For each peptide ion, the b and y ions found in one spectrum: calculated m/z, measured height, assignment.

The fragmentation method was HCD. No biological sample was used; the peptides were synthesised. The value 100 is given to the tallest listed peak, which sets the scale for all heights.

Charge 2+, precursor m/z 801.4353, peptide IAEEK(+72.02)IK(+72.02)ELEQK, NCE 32
185.1284 (100) b2
846.4567 (84) y6
959.5408 (72) y7
646.3406 (62) y5
147.1128 (50) y1
314.1711 (45) b3
517.2980 (39) y4
275.1714 (36) y2
404.2140 (28) y3
643.3297 (23) b5
756.4138 (11) b6
728.3825 (11) b11++
580.3321 (9) y8++
644.8534 (5) y9++
744.8932 (4) y11++
423.7320 (4) y6++
478.7686 (4) b7++
956.5299 (4) b7
543.2899 (2) b8++
1159.6569 (2) y8

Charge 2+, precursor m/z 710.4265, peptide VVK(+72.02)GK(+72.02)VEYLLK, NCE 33
1021.5928 (100) y8
1221.7089 (66) y9
611.3581 (37) y9++
764.4553 (29) y6
665.3868 (23) y5
260.1969 (22) y2
536.3442 (22) y4
199.1441 (20) b2
147.1128 (19) y1
399.2602 (19) b3
964.5714 (15) y7
373.2809 (12) y3
660.8923 (6) y10++
656.3978 (6) b5
456.2816 (4) b4
1320.7773 (3) y10
884.5088 (3) b7
755.4662 (2) b6
1047.5721 (1) b8
580.8317 (1) b9++

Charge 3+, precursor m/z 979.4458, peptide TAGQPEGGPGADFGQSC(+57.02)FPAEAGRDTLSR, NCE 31
173.0921 (100) b2
358.1721 (47) b4
476.2827 (31) y4
949.9443 (27) y17++
175.1190 (23) y1
1177.0349 (22) y23++
876.4101 (21) y16++
230.1135 (20) b3
1290.0826 (18) y25++
586.8046 (17) y11++
1120.0134 (17) y21++
1148.5242 (17) y22++
1281.5511 (11) b26++
1242.5386 (11) b14
698.3104 (10) b8
1241.5563 (9) y24++
1007.4578 (7) y18++
783.8701 (6) y14++
374.2090 (6) y6++
641.2889 (6) b7
584.2675 (6) b6
1042.9763 (5) y19++
438.2383 (5) y8++
660.3387 (5) y12++
795.3632 (5) b9
847.8994 (4) y15++
455.2249 (3) b5
402.7198 (2) y7++
1319.6703 (2) y12
852.3846 (2) b10
1071.4871 (1) y20++
591.3097 (1) y5
296.1585 (1) y5++
1370.5972 (1) b15

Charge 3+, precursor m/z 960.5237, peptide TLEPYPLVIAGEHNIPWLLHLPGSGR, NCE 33
1232.6898 (100) y11
473.2467 (73) y5
215.1390 (61) b2
1138.6367 (43) y21++
1324.7155 (39) b24++
723.3896 (34) y7
1268.6948 (32) y23++
586.3307 (24) y6
175.1190 (23) y1
927.4921 (18) y17++
836.4737 (17) y8
616.8486 (16) y11++
984.0341 (12) y18++
949.5578 (12) y9
1033.5684 (11) y19++
1596.8757 (11) y14
1782.9398 (10) y16
1459.8169 (8) y13
1853.9769 (8) y17
344.1816 (8) b3
798.9415 (6) y14++
891.9736 (6) y16++
1220.1685 (5) y22++
1725.9183 (5) y15
1967.0610 (5) y18
1135.6371 (4) y10
1090.1104 (4) y20++
362.1985 (3) y7++

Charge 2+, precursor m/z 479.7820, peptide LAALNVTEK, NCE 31
774.4356 (100) y7
185.1284 (89) b2
845.4727 (64) y8
590.3144 (39) y5
703.3985 (31) y6
256.1656 (26) b3
377.2031 (22) y3
147.1128 (20) y1
476.2715 (15) y4
276.1554 (13) y2
352.2029 (1) y6++
683.4086 (1) b7
387.7214 (1) y7++
369.2496 (1) b4
483.2926 (1) b5